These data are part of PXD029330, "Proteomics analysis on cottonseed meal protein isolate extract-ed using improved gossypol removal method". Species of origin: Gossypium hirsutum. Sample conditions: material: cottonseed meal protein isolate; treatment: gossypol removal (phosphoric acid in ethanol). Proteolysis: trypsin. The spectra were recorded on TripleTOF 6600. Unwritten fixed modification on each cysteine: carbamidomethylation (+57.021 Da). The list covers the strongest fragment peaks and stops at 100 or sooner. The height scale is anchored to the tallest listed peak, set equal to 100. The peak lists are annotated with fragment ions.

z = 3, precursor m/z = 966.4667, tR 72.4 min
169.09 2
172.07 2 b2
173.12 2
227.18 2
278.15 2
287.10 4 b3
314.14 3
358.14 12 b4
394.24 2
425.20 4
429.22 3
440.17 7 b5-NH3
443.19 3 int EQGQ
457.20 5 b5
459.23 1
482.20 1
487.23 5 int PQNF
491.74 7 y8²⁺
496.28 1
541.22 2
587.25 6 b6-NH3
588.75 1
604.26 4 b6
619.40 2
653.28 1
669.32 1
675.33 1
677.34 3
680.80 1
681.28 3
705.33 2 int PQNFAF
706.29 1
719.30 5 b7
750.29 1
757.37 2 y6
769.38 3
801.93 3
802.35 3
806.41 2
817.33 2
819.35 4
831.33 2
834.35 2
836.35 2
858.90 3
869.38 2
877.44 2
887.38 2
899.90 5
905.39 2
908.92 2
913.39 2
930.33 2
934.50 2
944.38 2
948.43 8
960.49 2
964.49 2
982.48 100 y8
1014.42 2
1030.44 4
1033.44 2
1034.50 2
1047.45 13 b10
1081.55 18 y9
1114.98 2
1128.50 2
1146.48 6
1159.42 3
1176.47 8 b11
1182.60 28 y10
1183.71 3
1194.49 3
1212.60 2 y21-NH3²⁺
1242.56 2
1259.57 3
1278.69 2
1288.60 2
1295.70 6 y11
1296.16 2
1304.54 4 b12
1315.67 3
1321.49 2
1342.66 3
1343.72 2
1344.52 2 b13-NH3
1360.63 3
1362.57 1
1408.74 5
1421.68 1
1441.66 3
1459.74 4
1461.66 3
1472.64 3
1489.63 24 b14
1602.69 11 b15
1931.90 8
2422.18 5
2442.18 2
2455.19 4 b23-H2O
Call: NGDAVFDDNVEQGQLLTVPQNFAFMK (99%)
Formula: C128H193N33O42S
Theoretical neutral mass: 2896.3702 Da
Precursor mass error: +2.8 ppm
Share of listed intensity explained: 60%
Measured neutral mass: 2896.378 Da
Residues the ladder does not order: N1-G2, D8-V10, G13-Q14, P19-Q20, N21-K26